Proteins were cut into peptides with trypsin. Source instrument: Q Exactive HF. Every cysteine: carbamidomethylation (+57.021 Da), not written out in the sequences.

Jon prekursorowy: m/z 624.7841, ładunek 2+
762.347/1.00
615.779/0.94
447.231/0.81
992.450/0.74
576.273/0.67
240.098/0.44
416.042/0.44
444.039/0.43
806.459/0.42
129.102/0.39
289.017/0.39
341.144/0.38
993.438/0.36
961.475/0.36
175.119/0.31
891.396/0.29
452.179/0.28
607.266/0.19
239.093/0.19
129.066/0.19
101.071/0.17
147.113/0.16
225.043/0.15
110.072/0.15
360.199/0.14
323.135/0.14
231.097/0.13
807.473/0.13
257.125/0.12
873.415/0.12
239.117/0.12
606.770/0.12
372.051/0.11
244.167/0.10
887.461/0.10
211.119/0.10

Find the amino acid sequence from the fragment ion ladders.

Precursor at m/z 624.7841 and 2+, hence neutral mass 1247.554 Da.

Series: y; read from: C-terminus; start: water plus a proton (19.018):
y1 175.119: +156.101 = R
y3 360.199: +185.080 = a gap consistent with A + N, or G + Q
y4 447.231: +87.032 = S
y5 576.273: +129.042 = possibly E
y6 762.347: +186.074 = W
y7 891.396: +129.049 = E
y8 992.450: +101.054 = T
Mass difference, last y ion to MH+: 256.11 = possibly Q + Q

Putting the steps together: [256.11 Da]TEW[129.042 Da]S[185.080 Da]R. This is not a full sequence.

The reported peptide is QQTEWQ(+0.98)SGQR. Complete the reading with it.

256.11 = QQ (calculated 256.117)
129.042 = Q(+0.98) (calculated 129.043)
185.080 = GQ (calculated 185.080)
Calculated mass 1247.553 Da; observed 1247.554 Da.

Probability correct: 0.99
Fragment ions: {"762.347": "y6", "615.779": "precursor-H2O²⁺", "447.231": "y4", "992.450": "y8", "576.273": "y5", "240.098": "b2-NH3", "341.144": "b3-NH3", "175.119": "y1", "891.396": "y7", "101.071": "a1", "360.199": "y3", "231.097": "internal TE", "257.125": "b2", "239.117": "b2-H2O"}